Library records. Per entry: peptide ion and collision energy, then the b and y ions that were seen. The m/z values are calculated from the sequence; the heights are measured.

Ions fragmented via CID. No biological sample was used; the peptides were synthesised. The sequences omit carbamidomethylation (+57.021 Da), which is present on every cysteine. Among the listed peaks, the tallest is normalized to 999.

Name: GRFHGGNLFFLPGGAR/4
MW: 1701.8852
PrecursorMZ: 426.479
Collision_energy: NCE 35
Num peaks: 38
175.119 7 y1
180.603 1 y4²⁺
181.103 1 b3²⁺
185.764 1 b5³⁺
214.130 2 b2
229.130 721 y5²⁺
242.786 3 b7³⁺
246.156 1 y2
278.143 2 b5²⁺
285.672 41 y6²⁺
303.178 22 y3
329.503 12 b9³⁺
359.206 6 y7²⁺
360.199 119 y4
361.198 17 b3
363.675 5 b7²⁺
378.526 149 b10³⁺
416.221 950 b11³⁺
420.217 36 b8²⁺
448.572 27 b12³⁺
457.252 689 y5
467.579 15 b13³⁺
486.586 2 b14³⁺
493.751 65 b9²⁺
498.257 2 b4
546.303 5 y10²⁺
549.295 1 y15³⁺
555.279 1 b5
567.286 578 b10²⁺
570.336 12 y6
574.814 2 y11²⁺
603.325 3 y12²⁺
612.300 1 b6
623.828 999 b11²⁺
671.854 1 y13²⁺
717.404 12 y7
729.375 1 b14²⁺
986.495 1 b9

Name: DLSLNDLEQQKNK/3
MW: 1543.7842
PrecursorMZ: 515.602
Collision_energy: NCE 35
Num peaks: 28
147.113 1 y1
195.129 1 y3²⁺
229.118 73 b2
259.158 1 y4²⁺
261.156 1 y2
316.150 13 b3
323.188 3 y5²⁺
387.709 6 y6²⁺
389.251 1 y3
429.234 3 b4
444.251 20 y7²⁺
501.764 8 y8²⁺
517.309 1 y4
543.277 2 b5
558.786 44 y9²⁺
615.328 108 y10²⁺
642.825 1 b11²⁺
645.368 3 y5
658.844 999 y11²⁺
699.847 4 b12²⁺
715.386 1 y12²⁺
771.388 1 b7
774.410 1 y6
887.495 1 y7
900.431 1 b8
1002.521 1 y8
1028.490 1 b9
1156.548 1 b10

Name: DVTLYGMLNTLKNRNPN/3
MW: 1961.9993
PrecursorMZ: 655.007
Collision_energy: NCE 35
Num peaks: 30
215.103 34 b2
230.114 9 y2
316.150 43 b3
344.156 3 y3
371.701 10 y6²⁺
428.243 8 y7²⁺
429.234 57 b4
478.767 21 y8²⁺
500.258 5 y4
535.789 64 y9²⁺
592.298 144 b5
592.331 144 y10²⁺
614.300 40 y5
675.360 7 b12²⁺
686.362 326 y12²⁺
732.382 8 b13²⁺
742.395 8 y6
767.893 999 y13²⁺
780.360 17 b7
810.432 22 b14²⁺
824.435 252 y14²⁺
855.480 5 y7
867.454 55 b15²⁺
874.959 921 y15²⁺
893.444 16 b8
915.980 248 b16²⁺
956.527 3 y8
1007.487 4 b9
1108.534 3 b10
1221.618 8 b11

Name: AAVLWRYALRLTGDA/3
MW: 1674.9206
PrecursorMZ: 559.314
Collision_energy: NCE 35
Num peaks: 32
205.082 26 y2
242.150 105 b3
262.103 60 y3
349.211 48 b6²⁺
355.234 79 b4
363.151 25 y4
373.214 17 y7²⁺
408.732 31 y8²⁺
430.742 66 b7²⁺
466.261 82 b8²⁺
476.235 53 y5
490.264 15 y9²⁺
522.803 155 b9²⁺
541.313 362 b5
568.315 73 y10²⁺
600.854 95 b10²⁺
632.336 51 y6
657.396 149 b11²⁺
661.354 733 y11²⁺
697.414 18 b6
707.919 579 b12²⁺
717.896 477 y12²⁺
736.430 169 b13²⁺
745.420 125 y7
767.430 999 y13²⁺
793.944 878 b14²⁺
802.949 77 y14²⁺
816.457 35 y8
860.478 10 b7
931.515 15 b8
979.521 27 y9
1044.599 1 b9

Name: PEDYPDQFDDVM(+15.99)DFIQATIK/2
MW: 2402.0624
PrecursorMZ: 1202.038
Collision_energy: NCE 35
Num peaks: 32
342.130 68 b3
361.245 40 y3
432.282 64 y4
505.193 178 b4
560.340 243 y5
602.246 98 b5
648.829 22 y11²⁺
673.424 264 y6
717.273 381 b6
820.493 307 y7
843.906 67 y14²⁺
845.331 197 b7
901.419 25 y15²⁺
935.520 403 y8
949.946 999 y16²⁺
992.400 186 b8
1031.477 530 y17²⁺
1082.555 241 y9
1107.427 715 b9
1153.512 306 y19²⁺
1181.623 639 y10
1296.650 627 y11
1321.522 153 b11
1411.677 564 y12
1558.746 468 y13
1583.584 420 b13
1686.804 429 y14
1730.653 191 b14
1801.831 133 y15
1843.737 113 b15
1898.884 640 y16
1971.795 25 b16

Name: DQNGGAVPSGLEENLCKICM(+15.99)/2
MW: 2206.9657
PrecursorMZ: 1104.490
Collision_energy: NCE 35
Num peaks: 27
326.084 272 y2
358.136 14 b3
415.157 95 b4
439.168 161 y3
472.179 48 b5
543.216 227 b6
567.263 309 y4
642.284 720 b7
663.299 62 y10²⁺
691.809 117 y11²⁺
727.294 337 y5
735.325 37 y12²⁺
739.337 101 b8
783.852 597 y13²⁺
826.369 334 b9
833.386 183 y14²⁺
840.378 515 y6
883.390 154 b10
897.415 155 y16²⁺
925.926 385 y17²⁺
941.952 173 b18²⁺
954.421 570 y7
982.947 539 y18²⁺
996.474 233 b11
1021.967 999 b19²⁺
1046.977 697 y19²⁺
1083.463 456 y8

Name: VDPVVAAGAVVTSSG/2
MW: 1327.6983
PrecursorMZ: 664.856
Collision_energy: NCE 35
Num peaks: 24
215.103 26 b2
250.103 33 y3
312.155 55 b3
351.151 145 y4
411.224 159 b4
450.219 293 y5
510.292 768 b5
549.288 565 y6
581.329 533 b6
620.325 435 y7
652.366 461 b7
677.346 348 y8
709.388 103 b8
748.384 508 y9
780.425 521 b9
819.421 999 y10
879.493 469 b10
918.489 229 y11
978.562 307 b11
1017.557 11 y12
1079.609 42 b12
1114.610 33 y13
1166.642 32 b13
1229.637 25 y14

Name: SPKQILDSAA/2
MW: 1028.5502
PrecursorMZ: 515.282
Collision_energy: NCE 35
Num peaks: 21
161.092 32 y2
185.092 30 b2
248.124 53 y3
313.187 28 b3
334.211 6 b6²⁺
363.151 76 y4
391.724 52 b7²⁺
423.240 8 y8²⁺
435.240 248 b8²⁺
441.246 25 b4
470.759 999 b9²⁺
476.235 85 y5
554.330 105 b5
589.319 12 y6
667.414 220 b6
717.378 10 y7
782.441 161 b7
845.473 11 y8
869.473 119 b8
940.510 19 b9
942.525 1 y9

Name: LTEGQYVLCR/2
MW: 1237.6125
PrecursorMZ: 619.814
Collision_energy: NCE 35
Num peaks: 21
175.119 20 y1
215.139 107 b2
335.150 402 y2
344.182 38 b3
401.203 43 b4
419.716 19 y6²⁺
448.226 999 y7²⁺
448.234 999 y3
512.748 275 y8²⁺
529.262 177 b5
547.302 518 y4
563.271 242 y9²⁺
692.325 143 b6
710.365 674 y5
791.393 248 b7
838.424 150 y6
895.445 618 y7
904.477 140 b8
1024.488 586 y8
1064.508 106 b9
1125.536 54 y9